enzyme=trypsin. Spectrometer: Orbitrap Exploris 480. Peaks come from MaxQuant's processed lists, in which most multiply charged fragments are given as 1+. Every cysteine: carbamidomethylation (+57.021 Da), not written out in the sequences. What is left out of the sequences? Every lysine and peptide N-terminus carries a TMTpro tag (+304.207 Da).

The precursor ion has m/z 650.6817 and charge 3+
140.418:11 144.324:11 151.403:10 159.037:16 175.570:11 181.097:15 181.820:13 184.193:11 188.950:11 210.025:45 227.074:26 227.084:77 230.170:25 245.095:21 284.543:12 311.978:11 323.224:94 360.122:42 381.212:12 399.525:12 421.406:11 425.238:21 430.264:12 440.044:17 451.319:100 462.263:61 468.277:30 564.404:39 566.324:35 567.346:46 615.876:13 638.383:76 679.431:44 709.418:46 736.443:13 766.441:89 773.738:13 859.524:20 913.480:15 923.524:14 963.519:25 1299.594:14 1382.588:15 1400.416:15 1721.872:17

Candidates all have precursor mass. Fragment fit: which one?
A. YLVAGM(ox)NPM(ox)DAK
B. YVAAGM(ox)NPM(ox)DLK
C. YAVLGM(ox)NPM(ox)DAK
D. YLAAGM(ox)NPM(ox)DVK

Candidate B. Tally of matched b and y ions: 2 for A, 11 for B, 3 for C and 2 for D.

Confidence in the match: 99%
Peak labels: 245.10 is internal PM(ox), 360.12 is internal PM(ox)D, 430.26 is y5-64^2+, 451.32 is y1, 462.26 is y5^2+, 468.28 is b1, 564.40 is y2, 567.35 is b2, 638.38 is b3, 679.43 is y3, 709.42 is b4, 766.44 is b5, 859.52 is y5-64, 913.48 is b6, 923.52 is y5, 963.52 is b7-64